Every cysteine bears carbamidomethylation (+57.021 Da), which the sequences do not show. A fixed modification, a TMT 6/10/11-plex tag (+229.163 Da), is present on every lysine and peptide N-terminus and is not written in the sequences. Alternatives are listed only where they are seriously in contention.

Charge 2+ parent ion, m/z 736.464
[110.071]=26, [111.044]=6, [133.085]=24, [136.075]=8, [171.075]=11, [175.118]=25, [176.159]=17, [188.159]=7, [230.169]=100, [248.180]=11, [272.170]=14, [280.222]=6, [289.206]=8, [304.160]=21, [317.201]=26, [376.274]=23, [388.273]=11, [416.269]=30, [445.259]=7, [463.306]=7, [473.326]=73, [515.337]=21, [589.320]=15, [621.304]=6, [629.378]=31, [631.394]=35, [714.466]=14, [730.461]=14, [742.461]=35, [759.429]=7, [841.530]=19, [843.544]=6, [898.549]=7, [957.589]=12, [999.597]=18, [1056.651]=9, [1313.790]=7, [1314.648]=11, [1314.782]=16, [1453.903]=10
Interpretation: SVVNLVGTPK [99%]
Share of listed intensity explained: 65%
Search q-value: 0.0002
Marked peaks: [(230.169, "tag ion"), (473.326, "y2"), (631.394, "y4"), (742.461, "b5"), (629.378, "b4"), (416.269, "b2"), (317.201, "b1"), (376.274, "y1"), (515.337, "b3"), (841.530, "b6"), (999.597, "b8"), (730.461, "y5"), (714.466, "a5"), (957.589, "y7"), (388.273, "a2"), (1056.651, "y8"), (289.206, "a1"), (898.549, "b7"), (843.544, "y6")]

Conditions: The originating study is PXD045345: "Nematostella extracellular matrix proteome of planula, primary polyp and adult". Origin (species): Nematostella vectensis. Sample conditions: material: decellularized mesoglea (extracellular matrix). The peptides result from digestion with trypsin. Instrument of acquisition: Q Exactive.